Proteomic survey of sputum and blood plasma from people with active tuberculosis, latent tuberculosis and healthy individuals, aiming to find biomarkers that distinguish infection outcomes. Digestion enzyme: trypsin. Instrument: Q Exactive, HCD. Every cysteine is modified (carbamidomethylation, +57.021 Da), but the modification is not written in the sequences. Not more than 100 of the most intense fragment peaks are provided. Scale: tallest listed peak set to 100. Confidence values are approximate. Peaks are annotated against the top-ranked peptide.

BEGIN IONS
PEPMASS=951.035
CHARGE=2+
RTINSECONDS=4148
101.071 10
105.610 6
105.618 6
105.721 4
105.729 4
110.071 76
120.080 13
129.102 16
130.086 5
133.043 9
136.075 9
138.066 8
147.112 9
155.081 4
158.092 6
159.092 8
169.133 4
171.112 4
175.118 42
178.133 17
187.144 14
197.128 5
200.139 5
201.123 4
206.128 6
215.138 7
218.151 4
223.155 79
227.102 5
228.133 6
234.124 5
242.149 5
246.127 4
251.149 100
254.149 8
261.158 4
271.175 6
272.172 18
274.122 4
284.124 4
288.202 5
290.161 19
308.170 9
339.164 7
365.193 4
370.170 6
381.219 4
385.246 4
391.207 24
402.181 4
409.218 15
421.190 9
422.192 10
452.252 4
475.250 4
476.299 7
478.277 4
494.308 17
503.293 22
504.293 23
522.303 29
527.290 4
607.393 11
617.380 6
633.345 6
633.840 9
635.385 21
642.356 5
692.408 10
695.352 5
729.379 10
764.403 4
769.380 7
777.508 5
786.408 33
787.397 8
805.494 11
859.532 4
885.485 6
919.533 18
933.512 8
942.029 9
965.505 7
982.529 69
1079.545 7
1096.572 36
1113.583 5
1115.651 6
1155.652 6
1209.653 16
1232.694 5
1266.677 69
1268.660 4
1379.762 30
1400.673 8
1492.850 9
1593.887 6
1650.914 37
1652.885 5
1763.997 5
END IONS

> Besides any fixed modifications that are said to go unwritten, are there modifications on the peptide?
No modifications to list.

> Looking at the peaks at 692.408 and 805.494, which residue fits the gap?
Observed 113.086, residue mass 113.084, matched to leucine or isoleucine (L/I).

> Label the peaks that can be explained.
| m/z | ion |
|---|---|
| 175.118 | y1 +R |
| 288.202 | y2 +I |
| 503.293 | y4 +SQ |
| 786.408 | y7 +GPE |
| 885.485 | y8 +V |
| 982.529 | y9 +P |
| 1096.572 | y10 +N |
| 1209.653 | y11 +L |
| 1266.677 | y12 +G |
| 633.840 | y12++ |
| 1379.762 | y13 +I |
| 1492.850 | y14 +L |
| 1593.887 | y15 +T |
| 1650.914 | y16 +G |
| 1763.997 | y17 +L |
| 251.149 | b2 +HL |
| 308.170 | b3 +G |
| 409.218 | b4 +T |
| 522.303 | b5 +L |
| 635.385 | b6 +I |
| 692.408 | b7 +G |
| 805.494 | b8 +L |
| 919.533 | b9 +N |
| 1115.651 | b11 +PV |
| 158.092 | y1-NH3 |
| 271.175 | y2-NH3 |
| 769.380 | y7-NH3 |
| 965.505 | y9-NH3 |
| 1079.545 | y10-NH3 |
| 290.161 | b3-H2O |
| 391.207 | b4-H2O |
| 504.293 | b5-H2O |
| 617.380 | b6-H2O |
| 1155.652 | b12-NH3 |
| 223.155 | a2 |
| 494.308 | a5 |
| 607.393 | a6 |
| 942.029 | p-H2O++ |
| 155.081 | internal GP |
| 169.133 | internal PV-CO |
| 171.112 | internal LG |
| 187.144 | internal TL-CO |
| 197.128 | internal PV |
| 200.139 | internal LN-CO |
| 215.138 | internal TL |
| 227.102 | internal PE |
| 228.133 | internal LN |
| 242.149 | internal QI |
| 254.149 | internal PVG |
| 284.124 | internal GPE |
| 385.246 | internal LGTL |
| 101.071 | imm(Q) |
| 110.071 | imm(H) |

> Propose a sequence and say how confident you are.
1. HLGTLIGLNPVGPESQIR (0.99)